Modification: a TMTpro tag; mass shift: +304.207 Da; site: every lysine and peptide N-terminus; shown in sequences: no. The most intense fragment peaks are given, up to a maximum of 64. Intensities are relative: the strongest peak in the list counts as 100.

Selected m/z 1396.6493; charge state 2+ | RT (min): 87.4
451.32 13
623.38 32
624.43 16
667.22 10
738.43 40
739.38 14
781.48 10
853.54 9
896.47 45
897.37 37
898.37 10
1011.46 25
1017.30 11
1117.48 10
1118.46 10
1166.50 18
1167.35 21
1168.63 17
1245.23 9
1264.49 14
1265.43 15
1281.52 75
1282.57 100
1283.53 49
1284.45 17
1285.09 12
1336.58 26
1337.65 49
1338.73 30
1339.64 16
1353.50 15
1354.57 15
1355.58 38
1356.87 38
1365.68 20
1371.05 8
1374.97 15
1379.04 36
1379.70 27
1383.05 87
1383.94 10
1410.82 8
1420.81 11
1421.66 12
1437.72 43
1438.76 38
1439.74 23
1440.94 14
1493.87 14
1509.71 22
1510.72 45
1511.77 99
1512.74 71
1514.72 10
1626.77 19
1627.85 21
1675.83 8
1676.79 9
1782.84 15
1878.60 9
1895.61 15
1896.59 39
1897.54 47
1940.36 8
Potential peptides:
* QYANDNGVDGEWTYDDATK and a sodium ion in place of a proton (+21.982 Da), position not fixed by the fragments | highly likely, 90%
From protein: Immunoglobulin G-binding protein G (spg, P06654)
Peak identities: 451.32 -> y1, 623.38 -> y3, 624.43 -> y3 iso1, 667.22 -> b3, 738.43 -> y4, 739.38 -> y4 iso1, 781.48 -> b4, 853.54 -> y5, 896.47 -> b5, 1117.48 -> y7, 1166.50 -> b8, 1264.49 -> b9-NH3, 1281.52 -> b9, 1511.77 -> y10, 1512.74 -> y10 iso1, 1626.77 -> y11, 1627.85 -> y11 iso1, 1675.83 -> b12, 1676.79 -> b12 iso1, 1782.84 -> y13, 1896.59 -> y14, 1897.54 -> y14 iso1

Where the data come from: The material is from Mus musculus. Sample conditions: strain: E14 embryonic stem cells, DPY30-mAID; material: cells; extract: immunoprecipitate; mixed conditions: vehicle (DMSO) 0 h and auxin 8 h; anti-RNA polymerase II and IgG control pull-downs. The protein sample was treated with trypsin for digestion. Instrument: Orbitrap Fusion Lumos (fragmentation by CID). The fragment scans are low resolution (about ±0.5 m/z).